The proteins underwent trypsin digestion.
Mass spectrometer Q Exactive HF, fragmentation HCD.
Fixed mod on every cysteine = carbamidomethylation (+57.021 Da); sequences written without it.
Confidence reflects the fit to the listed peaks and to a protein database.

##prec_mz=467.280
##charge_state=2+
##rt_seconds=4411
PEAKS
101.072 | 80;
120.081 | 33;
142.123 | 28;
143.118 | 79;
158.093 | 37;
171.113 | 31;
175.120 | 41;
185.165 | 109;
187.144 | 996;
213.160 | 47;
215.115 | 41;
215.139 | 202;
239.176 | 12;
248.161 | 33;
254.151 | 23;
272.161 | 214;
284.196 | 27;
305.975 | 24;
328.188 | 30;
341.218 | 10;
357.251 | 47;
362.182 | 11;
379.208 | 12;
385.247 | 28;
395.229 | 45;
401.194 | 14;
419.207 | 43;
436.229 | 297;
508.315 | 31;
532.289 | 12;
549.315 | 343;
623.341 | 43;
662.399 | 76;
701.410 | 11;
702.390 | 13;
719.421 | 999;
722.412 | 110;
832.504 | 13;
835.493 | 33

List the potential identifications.
- TLGLIGFGR (99%)

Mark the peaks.
120.081 imm F; 143.118 LG-CO internal; 158.093 y1-NH3; 171.113 LG internal; 175.120 y1; 187.144 a2; 215.115 y2-NH3; 215.139 b2; 254.151 b3-H2O; 272.161 b3; 284.196 LGL internal; 341.218 GLIG internal; 357.251 a4; 362.182 y3-NH3; 379.208 y3; 385.247 b4; 419.207 y4-NH3; 436.229 y4; 532.289 y5-NH3; 549.315 y5; 662.399 y6; 702.390 y7-NH3; 719.421 y7; 832.504 y8
Apparently also in the isolation window: VLVDIFTK, 2+, precursor 467.78. Ions: 213.160 b2; 248.161 y2; 395.229 y3; 508.315 y4; 623.341 y5; 722.412 y6; 835.493 y7